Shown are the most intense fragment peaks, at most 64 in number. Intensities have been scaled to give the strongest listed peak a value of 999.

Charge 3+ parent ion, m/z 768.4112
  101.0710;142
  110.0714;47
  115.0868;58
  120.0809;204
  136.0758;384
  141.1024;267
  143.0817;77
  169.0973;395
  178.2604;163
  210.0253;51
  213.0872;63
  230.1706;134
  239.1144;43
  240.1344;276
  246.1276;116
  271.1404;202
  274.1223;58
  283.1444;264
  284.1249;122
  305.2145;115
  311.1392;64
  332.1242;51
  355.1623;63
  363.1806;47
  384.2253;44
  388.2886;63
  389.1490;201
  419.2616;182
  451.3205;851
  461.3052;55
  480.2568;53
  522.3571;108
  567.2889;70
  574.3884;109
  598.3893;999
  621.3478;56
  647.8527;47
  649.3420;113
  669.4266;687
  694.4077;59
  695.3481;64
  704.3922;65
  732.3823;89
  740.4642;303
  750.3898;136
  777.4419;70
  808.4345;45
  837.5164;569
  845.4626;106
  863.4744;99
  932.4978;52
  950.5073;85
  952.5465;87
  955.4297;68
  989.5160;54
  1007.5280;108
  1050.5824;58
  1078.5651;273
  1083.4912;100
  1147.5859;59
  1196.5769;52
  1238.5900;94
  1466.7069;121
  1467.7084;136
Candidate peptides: {"AAQIGAHTLSGAC(+57.02)LDPAAFK(+304.21)": "99%"}
Precursor mass error: +2.3 ppm
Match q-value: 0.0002
Protein match: Electron transfer flavoprotein-ubiquinone oxidoreductase, mitochondrial (Etfdh, Q921G7)
Location: 105-124
Organism: Mus musculus
Precursor neutral mass: 2302.212 Da
Order taken from the database: G5-H7
Identified fragments:
451.3205 → y1
598.3893 → y2
669.4266 → y3
740.4642 → y4
837.5164 → y5
419.2616 → y5++
952.5465 → y6
143.0817 → b2
271.1404 → b3
384.2253 → b4
649.3420 → b7
750.3898 → b8
863.4744 → b9
950.5073 → b10
1007.5280 → b11
1078.5651 → b12
1238.5900 → b13
1466.7069 → b15
732.3823 → b8-H2O
845.4626 → b9-H2O
932.4978 → b10-H2O
989.5160 → b11-H2O
115.0868 → a2
621.3478 → a7
141.1024 → internal PA-CO
169.0973 → internal PA
213.0872 → internal DP
239.1144 → internal HT
240.1344 → internal PAA
246.1276 → internal C(+57.02)L-CO
274.1223 → internal C(+57.02)L
284.1249 → internal DPA
355.1623 → internal DPAA
389.1490 → internal C(+57.02)LD
101.0710 → imm Q
110.0714 → imm H
120.0809 → imm F
305.2145 → whole tag
1467.7084 → b15 iso1

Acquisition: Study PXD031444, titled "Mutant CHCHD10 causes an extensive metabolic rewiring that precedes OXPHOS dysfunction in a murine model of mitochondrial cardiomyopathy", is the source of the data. Sample from Mus musculus. The sample: material: heart. Proteolysis was carried out with trypsin. The spectra come from Orbitrap Fusion Lumos, and fragmentation was by HCD.